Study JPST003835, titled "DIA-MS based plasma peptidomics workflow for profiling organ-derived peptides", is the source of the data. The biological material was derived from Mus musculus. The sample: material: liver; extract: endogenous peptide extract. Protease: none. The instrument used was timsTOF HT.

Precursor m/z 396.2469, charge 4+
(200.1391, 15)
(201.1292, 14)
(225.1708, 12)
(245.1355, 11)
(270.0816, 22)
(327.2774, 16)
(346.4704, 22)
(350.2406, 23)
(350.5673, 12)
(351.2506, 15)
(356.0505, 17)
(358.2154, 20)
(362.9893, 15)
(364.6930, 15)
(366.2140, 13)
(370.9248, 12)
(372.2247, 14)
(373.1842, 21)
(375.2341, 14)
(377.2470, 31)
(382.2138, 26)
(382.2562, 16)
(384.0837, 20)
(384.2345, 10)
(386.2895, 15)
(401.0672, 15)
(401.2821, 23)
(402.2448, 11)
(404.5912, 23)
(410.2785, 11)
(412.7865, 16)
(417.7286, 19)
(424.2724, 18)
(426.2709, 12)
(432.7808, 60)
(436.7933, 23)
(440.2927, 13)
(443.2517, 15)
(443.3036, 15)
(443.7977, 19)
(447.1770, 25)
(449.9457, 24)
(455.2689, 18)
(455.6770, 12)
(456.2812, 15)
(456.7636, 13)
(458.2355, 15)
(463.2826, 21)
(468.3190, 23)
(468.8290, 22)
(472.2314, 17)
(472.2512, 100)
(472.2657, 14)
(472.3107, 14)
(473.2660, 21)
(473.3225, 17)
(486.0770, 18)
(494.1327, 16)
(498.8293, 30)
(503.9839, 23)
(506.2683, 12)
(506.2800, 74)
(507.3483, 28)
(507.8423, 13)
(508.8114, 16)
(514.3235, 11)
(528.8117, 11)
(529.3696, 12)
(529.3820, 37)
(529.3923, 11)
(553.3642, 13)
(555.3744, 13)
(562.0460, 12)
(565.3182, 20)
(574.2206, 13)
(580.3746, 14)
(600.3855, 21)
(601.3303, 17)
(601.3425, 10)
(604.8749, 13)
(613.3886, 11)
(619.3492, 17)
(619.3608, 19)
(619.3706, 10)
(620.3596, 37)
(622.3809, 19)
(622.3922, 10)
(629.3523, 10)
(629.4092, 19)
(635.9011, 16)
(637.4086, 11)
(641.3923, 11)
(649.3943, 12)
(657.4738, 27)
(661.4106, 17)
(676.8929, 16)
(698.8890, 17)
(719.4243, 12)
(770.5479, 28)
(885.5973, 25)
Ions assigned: 401.28 = y3+ +LLR | 529.38 = y4+ +K | 657.47 = y5+ +K | 770.55 = y6+ +L | 885.60 = y7+ +D | 443.30 = y7++ | 507.35 = y8++ +K | 613.39 = y10++ +DP | 472.25 = b4+ | 498.83 = y8-NH3++ | 604.87 = y10-NH3++
Top candidate: RISDPKDLKKLLR
Probability correct: 0.90
Mass error: -8.9 ppm; Explained intensity: 18%; Cleavages seen: 8 of 12; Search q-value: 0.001; Taxon: Mus musculus; Order not fixed by the main ion series: R1-S3, L11-R13